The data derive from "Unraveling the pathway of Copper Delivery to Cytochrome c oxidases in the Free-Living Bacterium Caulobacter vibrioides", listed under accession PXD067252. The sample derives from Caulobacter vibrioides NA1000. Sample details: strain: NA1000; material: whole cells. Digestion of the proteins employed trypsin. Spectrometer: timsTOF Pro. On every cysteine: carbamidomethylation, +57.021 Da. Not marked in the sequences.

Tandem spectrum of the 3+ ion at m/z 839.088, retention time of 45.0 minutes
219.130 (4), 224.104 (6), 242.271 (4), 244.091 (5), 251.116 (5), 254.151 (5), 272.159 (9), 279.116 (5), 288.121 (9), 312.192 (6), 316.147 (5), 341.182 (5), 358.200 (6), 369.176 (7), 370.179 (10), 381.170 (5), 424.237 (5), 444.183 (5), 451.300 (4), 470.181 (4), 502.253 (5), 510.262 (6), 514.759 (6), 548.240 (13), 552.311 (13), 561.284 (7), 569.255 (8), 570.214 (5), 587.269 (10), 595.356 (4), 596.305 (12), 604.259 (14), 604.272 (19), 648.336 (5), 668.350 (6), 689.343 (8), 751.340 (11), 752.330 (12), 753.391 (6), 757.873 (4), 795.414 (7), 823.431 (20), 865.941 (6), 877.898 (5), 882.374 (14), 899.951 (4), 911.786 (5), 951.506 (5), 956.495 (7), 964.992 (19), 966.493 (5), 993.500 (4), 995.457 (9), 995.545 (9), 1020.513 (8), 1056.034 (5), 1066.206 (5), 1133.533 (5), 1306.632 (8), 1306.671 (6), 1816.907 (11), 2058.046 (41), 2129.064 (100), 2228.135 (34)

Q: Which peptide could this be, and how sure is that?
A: DATVAELSTIHAPTLIMFGQEDR
Match probability: 0.99

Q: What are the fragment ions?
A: 254.15 ATV-H2O internal, 272.16 ATV internal, 279.12 MF internal, 288.12 b3, 312.19 PTL internal, 369.18 b4-H2O, 569.26 b6-H2O, 587.27 b6, 596.31 b12-H2O²⁺, 604.27 y5, 689.34 y12²⁺, 751.34 y6, 757.87 y13²⁺, 882.37 y7, 899.95 y16-NH3²⁺, 956.50 b18²⁺, 964.99 y17²⁺, 995.46 y8, 1020.51 y18-H2O²⁺, 1056.03 y19-H2O²⁺, 1306.63 y11, 1306.67 b13, 2058.05 y18, 2129.06 y19, 2228.14 y20

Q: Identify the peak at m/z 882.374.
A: The ion y7 accounts for m/z 882.374: the last 7 residues (MFGQEDR), charge 1+.

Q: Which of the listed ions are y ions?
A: y5, y6, y7, y8, y11, y12, y13, y17, y18, y19 and y20.